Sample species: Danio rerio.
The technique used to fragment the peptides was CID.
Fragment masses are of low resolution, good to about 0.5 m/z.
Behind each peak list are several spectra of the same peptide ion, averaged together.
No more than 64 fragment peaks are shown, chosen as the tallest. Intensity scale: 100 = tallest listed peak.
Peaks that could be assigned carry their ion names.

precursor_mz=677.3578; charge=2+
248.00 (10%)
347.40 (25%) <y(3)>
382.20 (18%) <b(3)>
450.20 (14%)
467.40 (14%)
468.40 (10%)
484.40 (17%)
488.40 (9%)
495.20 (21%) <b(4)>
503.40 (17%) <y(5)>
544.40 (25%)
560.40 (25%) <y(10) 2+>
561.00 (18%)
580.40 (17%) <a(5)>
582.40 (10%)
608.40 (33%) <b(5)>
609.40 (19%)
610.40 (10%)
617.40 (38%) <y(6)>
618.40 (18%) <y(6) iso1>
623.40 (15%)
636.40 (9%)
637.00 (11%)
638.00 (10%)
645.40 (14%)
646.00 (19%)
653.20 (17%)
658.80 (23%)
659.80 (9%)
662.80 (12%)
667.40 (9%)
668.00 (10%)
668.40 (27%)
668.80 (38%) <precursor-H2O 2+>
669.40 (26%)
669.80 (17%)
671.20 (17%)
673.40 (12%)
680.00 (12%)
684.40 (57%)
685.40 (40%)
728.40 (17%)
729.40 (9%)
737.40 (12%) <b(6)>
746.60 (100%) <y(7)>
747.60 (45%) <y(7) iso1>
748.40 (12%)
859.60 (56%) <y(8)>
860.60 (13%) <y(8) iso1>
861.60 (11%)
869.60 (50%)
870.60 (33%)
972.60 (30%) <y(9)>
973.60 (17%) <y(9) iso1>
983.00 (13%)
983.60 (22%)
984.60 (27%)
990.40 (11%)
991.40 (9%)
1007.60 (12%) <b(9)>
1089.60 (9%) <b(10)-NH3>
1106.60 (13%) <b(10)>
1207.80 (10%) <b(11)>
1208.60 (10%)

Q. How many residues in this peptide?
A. 12 amino acid residues.

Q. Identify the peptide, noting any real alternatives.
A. YAM(ox)LIENGVVTK
How sure: 0.99

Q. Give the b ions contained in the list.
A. b3, b4, b5, b6, b9, b10 and b11.

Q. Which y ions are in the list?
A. y3, y5, y6, y7, y8, y9 and y10.

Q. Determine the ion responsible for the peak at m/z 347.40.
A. Ion: y(3). m/z: 347.40. Corresponds to the last 3 residues (VTK), charge 1+.

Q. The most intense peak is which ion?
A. m/z 746.60, ion y(7), the last 7 residues (ENGVVTK), charge 1+.